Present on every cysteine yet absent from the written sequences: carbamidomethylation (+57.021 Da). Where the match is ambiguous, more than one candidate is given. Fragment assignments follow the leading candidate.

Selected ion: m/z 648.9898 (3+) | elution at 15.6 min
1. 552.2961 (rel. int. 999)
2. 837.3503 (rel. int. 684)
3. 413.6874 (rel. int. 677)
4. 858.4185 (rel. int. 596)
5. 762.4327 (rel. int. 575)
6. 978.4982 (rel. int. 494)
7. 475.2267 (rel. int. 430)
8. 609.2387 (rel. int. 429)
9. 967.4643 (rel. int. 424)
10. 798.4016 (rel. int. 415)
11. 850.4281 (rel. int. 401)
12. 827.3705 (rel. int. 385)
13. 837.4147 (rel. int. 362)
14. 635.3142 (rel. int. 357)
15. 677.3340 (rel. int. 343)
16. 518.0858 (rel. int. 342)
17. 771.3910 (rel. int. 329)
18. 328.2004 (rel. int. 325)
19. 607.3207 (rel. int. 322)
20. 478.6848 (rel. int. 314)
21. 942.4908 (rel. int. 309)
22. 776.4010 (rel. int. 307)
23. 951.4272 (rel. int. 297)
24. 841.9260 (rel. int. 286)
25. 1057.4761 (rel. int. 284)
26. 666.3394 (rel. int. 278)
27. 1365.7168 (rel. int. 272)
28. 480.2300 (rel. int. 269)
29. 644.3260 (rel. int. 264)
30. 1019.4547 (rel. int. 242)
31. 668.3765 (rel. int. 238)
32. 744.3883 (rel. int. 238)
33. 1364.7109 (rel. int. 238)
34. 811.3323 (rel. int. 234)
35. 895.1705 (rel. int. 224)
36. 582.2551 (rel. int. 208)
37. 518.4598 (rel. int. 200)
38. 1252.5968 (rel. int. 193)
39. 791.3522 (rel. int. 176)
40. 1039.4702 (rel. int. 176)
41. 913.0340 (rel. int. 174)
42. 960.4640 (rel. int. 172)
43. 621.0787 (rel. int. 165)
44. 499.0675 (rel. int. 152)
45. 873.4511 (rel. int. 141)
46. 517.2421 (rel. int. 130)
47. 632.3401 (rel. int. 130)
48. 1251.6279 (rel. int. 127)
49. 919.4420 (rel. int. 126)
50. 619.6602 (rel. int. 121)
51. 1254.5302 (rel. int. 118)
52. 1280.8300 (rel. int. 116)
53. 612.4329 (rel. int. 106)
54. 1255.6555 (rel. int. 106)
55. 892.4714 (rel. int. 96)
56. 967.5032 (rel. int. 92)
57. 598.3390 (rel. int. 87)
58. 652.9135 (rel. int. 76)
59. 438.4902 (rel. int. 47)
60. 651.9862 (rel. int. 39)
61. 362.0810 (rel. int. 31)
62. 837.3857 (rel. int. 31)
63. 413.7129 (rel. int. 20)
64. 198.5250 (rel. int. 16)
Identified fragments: 552.2961 [y4] | 762.4327 [y6] | 978.4982 [y8] | 1251.6279 [y10] | 1364.7109 [y11] | 967.4643 [b8] | 873.4511 [y7-18] | 850.4281 [y14-18^2+] | 677.3340 [b6-17] | 837.3503 [b7-17] | 475.2267 [b8-18^2+] | 1365.7168 [y11 isotope]
Possible sequences:
* QVSEHICLSELPFVMR: fairly confident
PTMs: only the fixed ones
Chemical formula: C85H137N23O25S2
Monoisotopic mass: 1943.9597 Da
Protein: Cilia- and flagella-associated protein 251 (Cfap251, E9Q743)
Location: 1127-1142
Organism: Mus musculus
Observed mass: 1943.948 Da

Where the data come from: Material from Mus musculus was analysed. Sample conditions: method: nanoLC-MS/MS, timsTOF Pro. Peptides were produced with trypsin as the protease.